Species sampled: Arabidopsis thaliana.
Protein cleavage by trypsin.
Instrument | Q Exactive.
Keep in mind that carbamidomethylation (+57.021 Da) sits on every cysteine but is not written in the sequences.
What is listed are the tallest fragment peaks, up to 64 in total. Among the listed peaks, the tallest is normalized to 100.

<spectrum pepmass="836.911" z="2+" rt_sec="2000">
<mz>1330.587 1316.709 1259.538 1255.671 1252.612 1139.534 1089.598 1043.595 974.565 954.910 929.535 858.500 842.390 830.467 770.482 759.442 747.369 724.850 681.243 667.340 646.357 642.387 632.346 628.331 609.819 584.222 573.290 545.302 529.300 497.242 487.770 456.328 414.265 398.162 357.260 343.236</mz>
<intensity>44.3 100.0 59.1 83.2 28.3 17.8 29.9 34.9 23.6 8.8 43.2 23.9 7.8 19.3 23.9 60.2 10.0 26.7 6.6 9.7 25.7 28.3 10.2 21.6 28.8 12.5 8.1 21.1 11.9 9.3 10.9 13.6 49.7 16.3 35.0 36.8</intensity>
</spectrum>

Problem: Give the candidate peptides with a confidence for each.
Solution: [-17.0265]-QIDDEDGFKLDAPVK (99%)

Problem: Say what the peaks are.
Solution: 343.24 -> y3, 414.27 -> y4, 529.30 -> y5, 545.30 -> y10^2, 584.22 -> b5, 609.82 -> y11^2, 642.39 -> y6, 667.34 -> y12^2, 681.24 -> b6-H2O, 724.85 -> y13^2, 770.48 -> y7, 974.57 -> y9, 1089.60 -> y10, 1259.54 -> b11, 1330.59 -> b12
Probably co-isolated: TSSSIEKNYELPDGQVITIGAER (3+, m/z 836.43): 646.36 -> y6, 759.44 -> y7, 1252.61 -> b11, 1255.67 -> y12